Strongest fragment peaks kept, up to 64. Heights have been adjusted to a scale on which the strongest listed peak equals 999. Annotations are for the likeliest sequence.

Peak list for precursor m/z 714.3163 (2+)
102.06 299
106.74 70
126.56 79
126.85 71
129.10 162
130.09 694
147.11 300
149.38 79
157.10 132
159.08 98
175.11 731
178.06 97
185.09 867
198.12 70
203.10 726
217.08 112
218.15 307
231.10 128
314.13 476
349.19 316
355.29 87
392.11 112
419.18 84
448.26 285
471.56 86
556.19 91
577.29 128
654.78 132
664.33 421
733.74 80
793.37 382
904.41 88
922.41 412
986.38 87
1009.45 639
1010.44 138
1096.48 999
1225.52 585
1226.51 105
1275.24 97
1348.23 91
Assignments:
102.06  imm(E)
129.10  y1-H2O
130.09  y1-NH3
147.11  y1
175.11  a2
185.09  b2-H2O
203.10  b2
217.08  internal ES
218.15  y2
231.10  internal TE
314.13  b3-H2O
349.19  y3
419.18  b4
448.26  y4
577.29  y5
654.78  y12-H2O++
664.33  y6
793.37  y7
904.41  y8-H2O
922.41  y8
1009.45  y9
1096.48  y10
1225.52  y11
Candidate peptides:
#1 TTESSEESEVMAK (confidence 99%)
PTMs: none
Elemental formula: C56H94N14O27S
Monoisotopic mass: 1426.6134 Da
Precursor mass error: +3.3 ppm
Cleavages seen: 11 of 12
Organism: Homo sapiens
Measured neutral mass: 1426.618 Da

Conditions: Sample from Homo sapiens. Experimental condition: material: colorectal tissue, microdissected cells (FFPE); clinical group: adenoma. Proteolysis: trypsin. Acquired with HCD fragmentation.